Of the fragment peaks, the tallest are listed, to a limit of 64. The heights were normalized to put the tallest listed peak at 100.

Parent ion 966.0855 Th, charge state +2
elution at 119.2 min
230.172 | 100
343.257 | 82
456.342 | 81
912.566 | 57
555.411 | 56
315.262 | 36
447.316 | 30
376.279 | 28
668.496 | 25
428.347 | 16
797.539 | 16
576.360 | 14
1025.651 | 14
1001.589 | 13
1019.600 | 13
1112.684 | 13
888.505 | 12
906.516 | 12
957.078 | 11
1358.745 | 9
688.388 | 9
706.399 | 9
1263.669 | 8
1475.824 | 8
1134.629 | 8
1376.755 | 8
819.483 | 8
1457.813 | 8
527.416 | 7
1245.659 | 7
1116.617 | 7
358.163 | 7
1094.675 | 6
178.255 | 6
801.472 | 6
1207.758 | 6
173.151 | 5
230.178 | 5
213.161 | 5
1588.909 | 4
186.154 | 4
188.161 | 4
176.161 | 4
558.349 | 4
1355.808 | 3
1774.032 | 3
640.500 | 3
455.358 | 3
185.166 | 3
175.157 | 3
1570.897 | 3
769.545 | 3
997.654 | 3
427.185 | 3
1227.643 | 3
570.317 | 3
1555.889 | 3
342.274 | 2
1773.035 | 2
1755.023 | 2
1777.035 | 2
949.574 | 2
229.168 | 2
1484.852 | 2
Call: [TMT6plex]-ILILDDSLSAVDAK[TMT6plex]
Probability: 60%
Not ruled out: [TMT6plex]-ILILDDLSSAVDAK[TMT6plex] 35%
These differ by one swap of neighbours.
Peaks accounted for (first sequence):
230.172 | 100 cleaved tag
343.257 | 82 b1
456.342 | 81 b2
912.566 | 57 b6
555.411 | 56 ?
315.262 | 36 a1
447.316 | 30 y2
376.279 | 28 y1
668.496 | 25 ?
428.347 | 16 a2
797.539 | 16 b5
576.360 | 14 ?
1025.651 | 14 ?
1001.589 | 13 y8-H2O
1019.600 | 13 y8
1112.684 | 13 b8
888.505 | 12 ?
906.516 | 12 ?
957.078 | 11 prec-H2O²⁺
1358.745 | 9 ?
688.388 | 9 ?
706.399 | 9 ?
1263.669 | 8 ?
1475.824 | 8 y12
1134.629 | 8 y9
1376.755 | 8 ?
819.483 | 8 y6
1457.813 | 8 y12-H2O
527.416 | 7 ?
1245.659 | 7 ?
1116.617 | 7 y9-H2O
358.163 | 7 ?
1094.675 | 6 b8-H2O
178.255 | 6 ?
801.472 | 6 y6-H2O
1207.758 | 6 ?
173.151 | 5 ?
230.178 | 5 ?
213.161 | 5 ?
1588.909 | 4 y13
186.154 | 4 ?
188.161 | 4 ?
176.161 | 4 ?
558.349 | 4 ?
1355.808 | 3 ?
1774.032 | 3 ?
640.500 | 3 ?
455.358 | 3 ?
185.166 | 3 ?
175.157 | 3 ?
1570.897 | 3 y13-H2O
769.545 | 3 a5
997.654 | 3 ?
427.185 | 3 ?
1227.643 | 3 ?
570.317 | 3 ?
1555.889 | 3 b13
342.274 | 2 ?
1773.035 | 2 ?
1755.023 | 2 ?
1777.035 | 2 ?
949.574 | 2 ?
229.168 | 2 ?
1484.852 | 2 b12

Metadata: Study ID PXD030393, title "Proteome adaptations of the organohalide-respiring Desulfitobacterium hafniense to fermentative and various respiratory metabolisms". Sample species: Desulfitobacterium hafniense DCB-2. The sample: strain: DCB-2; material: cells; extract: OFF-Gel peptide fraction; fraction: 01. Protease for the digest: trypsin. Spectra were recorded on Orbitrap Fusion Lumos using HCD fragmentation.